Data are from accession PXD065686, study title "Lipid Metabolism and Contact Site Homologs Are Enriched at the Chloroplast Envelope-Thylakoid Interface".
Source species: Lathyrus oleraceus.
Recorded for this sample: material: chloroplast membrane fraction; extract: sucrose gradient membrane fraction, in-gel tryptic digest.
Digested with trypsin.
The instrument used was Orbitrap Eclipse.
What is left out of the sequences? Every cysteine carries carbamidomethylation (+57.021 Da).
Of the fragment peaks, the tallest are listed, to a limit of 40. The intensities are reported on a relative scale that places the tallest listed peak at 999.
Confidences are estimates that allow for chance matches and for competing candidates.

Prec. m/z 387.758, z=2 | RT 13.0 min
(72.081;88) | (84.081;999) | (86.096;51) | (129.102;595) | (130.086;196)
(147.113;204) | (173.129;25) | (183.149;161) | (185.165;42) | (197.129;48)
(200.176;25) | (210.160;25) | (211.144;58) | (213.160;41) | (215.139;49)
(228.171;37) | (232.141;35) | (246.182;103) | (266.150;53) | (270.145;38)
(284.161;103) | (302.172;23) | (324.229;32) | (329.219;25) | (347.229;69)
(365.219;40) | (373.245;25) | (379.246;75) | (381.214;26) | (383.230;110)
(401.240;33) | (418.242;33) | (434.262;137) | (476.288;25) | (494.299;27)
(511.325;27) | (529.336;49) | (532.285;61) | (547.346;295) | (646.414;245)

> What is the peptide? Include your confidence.
1. KVLSTVK (0.99)

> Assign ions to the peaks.
y1 (147.113), y2 (246.182), y3 (347.229), y4 (434.262), y5 (547.346), y6 (646.414), b2 (228.171), b5 (529.336), y1-H2O (129.102), y1-NH3 (130.086), y3-H2O (329.219), b2-H2O (210.160), b2-NH3 (211.144), b3-NH3 (324.229), b5-H2O (511.325), a2 (200.176), parent-NH3(2+) (379.246), internal VL-CO (185.165), internal VL (213.160), internal LST-H2O (284.161), internal LST (302.172), internal VLST (401.240), Imm-V (72.081), Imm-K-NH3 (84.081), Imm-L/I (86.096)

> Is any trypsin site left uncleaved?
Missed cleavage count: 1; located after K1.

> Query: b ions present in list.
b2 and b5.